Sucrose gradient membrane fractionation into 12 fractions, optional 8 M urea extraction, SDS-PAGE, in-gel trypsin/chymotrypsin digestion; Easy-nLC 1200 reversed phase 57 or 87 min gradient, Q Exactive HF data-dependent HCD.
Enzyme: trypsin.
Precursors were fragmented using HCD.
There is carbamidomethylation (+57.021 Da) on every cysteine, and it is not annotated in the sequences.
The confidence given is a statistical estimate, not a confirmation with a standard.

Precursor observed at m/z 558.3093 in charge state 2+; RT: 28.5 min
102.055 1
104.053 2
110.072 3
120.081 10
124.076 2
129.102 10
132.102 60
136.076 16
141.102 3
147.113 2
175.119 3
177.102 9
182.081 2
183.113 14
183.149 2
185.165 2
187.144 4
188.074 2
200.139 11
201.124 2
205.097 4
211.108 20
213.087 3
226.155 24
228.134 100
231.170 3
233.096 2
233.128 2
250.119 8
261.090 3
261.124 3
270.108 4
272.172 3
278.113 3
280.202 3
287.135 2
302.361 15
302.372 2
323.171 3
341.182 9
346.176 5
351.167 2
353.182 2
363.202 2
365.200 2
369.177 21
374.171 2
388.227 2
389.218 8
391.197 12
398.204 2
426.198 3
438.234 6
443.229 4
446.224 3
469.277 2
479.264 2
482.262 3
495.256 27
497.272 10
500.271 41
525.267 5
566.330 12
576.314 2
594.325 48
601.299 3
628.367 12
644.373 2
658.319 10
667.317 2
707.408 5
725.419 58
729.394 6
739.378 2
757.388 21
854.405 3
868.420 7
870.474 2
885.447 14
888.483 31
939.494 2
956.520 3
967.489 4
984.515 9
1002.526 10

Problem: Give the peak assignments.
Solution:
132.10 y1 +L
231.17 y2 +V
500.27 y5 +PDG
628.37 y6 +K
725.42 y7 +P
888.48 y8 +Y
1002.53 y9 +N
228.13 b2 +IN
391.20 b3 +Y
885.45 b8
443.23 b8++
984.52 b9 +V
482.26 y5-H2O
707.41 y7-H2O
870.47 y8-H2O
211.11 b2-NH3
374.17 b3-NH3
868.42 b8-NH3
967.49 b9-NH3
200.14 a2
363.20 a3
956.52 a9
213.09 int. PD
226.16 int. PK
233.13 int. YP-CO
250.12 int. NY-CO
261.12 int. YP
270.11 int. PDG
278.11 int. NY
341.18 int. KPD
369.18 int. PDGV
389.22 int. YPK
398.20 int. KPDG
438.23 int. PKPD
495.26 int. PKPDG
594.33 int. PKPDGV
136.08 immonium Y

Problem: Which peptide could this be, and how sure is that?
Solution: INYPKPDGVL
Match probability: 99%

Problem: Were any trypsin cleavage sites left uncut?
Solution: None.

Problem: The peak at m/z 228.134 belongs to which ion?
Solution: The peak at m/z 228.134 comes from b2, that is, the first 2 residues (IN), charge 1+.

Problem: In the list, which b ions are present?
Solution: b2, b3, b8 and b9.

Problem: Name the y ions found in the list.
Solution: y1, y2, y5, y6, y7, y8 and y9.